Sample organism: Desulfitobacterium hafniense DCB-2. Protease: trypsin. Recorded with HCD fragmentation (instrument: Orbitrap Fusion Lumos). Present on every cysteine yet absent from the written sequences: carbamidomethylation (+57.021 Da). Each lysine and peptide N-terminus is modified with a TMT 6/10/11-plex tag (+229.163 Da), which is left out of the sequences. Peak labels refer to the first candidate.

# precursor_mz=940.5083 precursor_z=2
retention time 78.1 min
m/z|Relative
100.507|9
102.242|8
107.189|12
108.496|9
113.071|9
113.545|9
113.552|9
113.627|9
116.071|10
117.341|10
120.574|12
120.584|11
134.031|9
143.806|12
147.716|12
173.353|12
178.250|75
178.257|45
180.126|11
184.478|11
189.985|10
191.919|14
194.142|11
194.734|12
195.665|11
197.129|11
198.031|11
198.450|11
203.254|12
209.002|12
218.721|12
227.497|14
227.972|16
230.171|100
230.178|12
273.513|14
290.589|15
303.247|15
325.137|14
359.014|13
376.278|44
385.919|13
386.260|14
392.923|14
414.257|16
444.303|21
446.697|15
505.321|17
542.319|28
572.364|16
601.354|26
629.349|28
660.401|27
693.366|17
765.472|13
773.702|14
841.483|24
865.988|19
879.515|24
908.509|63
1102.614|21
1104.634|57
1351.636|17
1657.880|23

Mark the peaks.
y1 at 376.278 | y2 at 505.321 | y4 at 765.472 | y6 at 879.515 | y8 at 1104.634 | b2 at 414.257 | b3 at 542.319 | b4 at 629.349 | a2 at 386.260 | a4 at 601.354 | parent-CH4SO 2+ at 908.509 | intact tag at 230.171

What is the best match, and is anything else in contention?
PSQSM[+15.9949]PQGGIFEK
ID confidence: 99%